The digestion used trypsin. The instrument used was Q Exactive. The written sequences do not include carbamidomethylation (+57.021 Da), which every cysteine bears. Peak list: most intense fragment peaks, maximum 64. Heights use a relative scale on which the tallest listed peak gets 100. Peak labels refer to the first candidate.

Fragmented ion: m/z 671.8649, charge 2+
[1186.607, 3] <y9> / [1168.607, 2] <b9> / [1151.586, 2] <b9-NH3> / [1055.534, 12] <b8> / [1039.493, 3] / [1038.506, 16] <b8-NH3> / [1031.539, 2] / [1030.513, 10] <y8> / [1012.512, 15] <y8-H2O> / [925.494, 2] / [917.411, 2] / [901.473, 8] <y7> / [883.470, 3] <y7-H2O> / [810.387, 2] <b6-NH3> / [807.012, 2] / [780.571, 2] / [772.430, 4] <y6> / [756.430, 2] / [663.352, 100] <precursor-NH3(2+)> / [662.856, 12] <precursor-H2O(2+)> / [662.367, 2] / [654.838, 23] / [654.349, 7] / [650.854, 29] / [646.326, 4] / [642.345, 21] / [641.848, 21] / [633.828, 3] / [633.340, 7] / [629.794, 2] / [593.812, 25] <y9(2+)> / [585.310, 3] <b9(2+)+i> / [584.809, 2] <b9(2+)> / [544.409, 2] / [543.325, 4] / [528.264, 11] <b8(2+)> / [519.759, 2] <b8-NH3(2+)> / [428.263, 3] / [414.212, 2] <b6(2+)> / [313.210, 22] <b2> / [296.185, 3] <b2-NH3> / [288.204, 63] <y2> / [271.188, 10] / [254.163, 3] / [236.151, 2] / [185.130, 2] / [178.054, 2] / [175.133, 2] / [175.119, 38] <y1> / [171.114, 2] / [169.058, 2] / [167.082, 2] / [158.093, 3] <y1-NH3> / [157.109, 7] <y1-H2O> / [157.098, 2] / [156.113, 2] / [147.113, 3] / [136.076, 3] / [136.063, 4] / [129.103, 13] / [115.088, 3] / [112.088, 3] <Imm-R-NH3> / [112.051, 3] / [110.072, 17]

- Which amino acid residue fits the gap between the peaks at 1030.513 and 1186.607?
  The distance between the peaks is 156.094, which fits the residue mass of arginine (R), 156.101.

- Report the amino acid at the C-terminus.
  Residue: arginine (R).

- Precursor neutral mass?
  1341.715 Da, found by subtracting 1.00728 from the m/z and multiplying the difference by 2.

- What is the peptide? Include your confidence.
  1. RREEQQVEIR (confidence 99%)

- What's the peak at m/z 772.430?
  Peak m/z 772.430 -> y6: the last 6 residues (QQVEIR), charge 1+.